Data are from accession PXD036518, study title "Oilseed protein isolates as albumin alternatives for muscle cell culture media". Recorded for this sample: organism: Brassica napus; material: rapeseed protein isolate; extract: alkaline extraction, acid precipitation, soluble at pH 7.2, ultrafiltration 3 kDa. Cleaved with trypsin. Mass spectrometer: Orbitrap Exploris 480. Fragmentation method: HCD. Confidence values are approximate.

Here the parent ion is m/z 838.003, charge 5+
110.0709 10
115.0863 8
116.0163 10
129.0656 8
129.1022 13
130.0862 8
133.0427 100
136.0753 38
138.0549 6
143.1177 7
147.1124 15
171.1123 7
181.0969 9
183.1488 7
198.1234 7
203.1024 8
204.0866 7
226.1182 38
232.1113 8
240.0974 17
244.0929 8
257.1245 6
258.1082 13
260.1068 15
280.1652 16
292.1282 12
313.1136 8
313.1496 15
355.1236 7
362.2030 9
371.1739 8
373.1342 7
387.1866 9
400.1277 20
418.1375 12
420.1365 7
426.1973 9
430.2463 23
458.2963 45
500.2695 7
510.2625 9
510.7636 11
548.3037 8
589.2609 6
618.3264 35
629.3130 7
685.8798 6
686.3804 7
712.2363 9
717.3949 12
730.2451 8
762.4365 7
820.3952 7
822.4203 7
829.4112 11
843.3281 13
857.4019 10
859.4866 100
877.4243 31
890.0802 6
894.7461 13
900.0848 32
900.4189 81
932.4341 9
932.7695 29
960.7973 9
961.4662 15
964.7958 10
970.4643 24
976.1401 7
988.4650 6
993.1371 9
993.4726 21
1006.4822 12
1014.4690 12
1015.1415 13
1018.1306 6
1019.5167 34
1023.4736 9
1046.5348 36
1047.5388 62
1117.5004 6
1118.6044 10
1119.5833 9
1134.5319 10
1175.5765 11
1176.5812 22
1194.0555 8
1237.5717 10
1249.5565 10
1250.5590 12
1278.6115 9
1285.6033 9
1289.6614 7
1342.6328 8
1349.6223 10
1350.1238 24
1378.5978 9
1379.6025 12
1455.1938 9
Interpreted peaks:
147.11 → y1 +K
362.20 → y4 +GAS
548.30 → y5 +K(cm)
762.44 → y7 +TL
859.49 → y8 +P
430.25 → y8(2+)
1019.52 → y9 +C(cam)
510.26 → y9(2+)
1278.61 → y11 +C(cam)V
1006.48 → y17(2+)
226.12 → b2 +PQ
313.15 → b3 +S
822.42 → b7
685.88 → b12(2+)
1349.62 → b22(2+)
900.08 → b22(3+)
932.43 → b23(3+) +P
1023.47 → b25(3+) +LC(cam)
129.10 → y1-18
130.09 → y1-17
198.12 → a2
371.17 → internal PLC(cam)
420.14 → internal C(cam)VC(cam)
110.07 → imm. H
133.04 → imm. C(cam)
510.76 → y9(2+)+i
686.38 → b12(2+)+i
900.42 → b22(3+)+i
932.77 → b23(3+)+i
1350.12 → b22(2+)+i
Ranking:
1. PQSPQQRPPLLQQC(cam)C(cam)NELHQEEPLC(cam)VC(cam)PTLK(cm)GASK - tentative
Observed mass: 4184.979 Da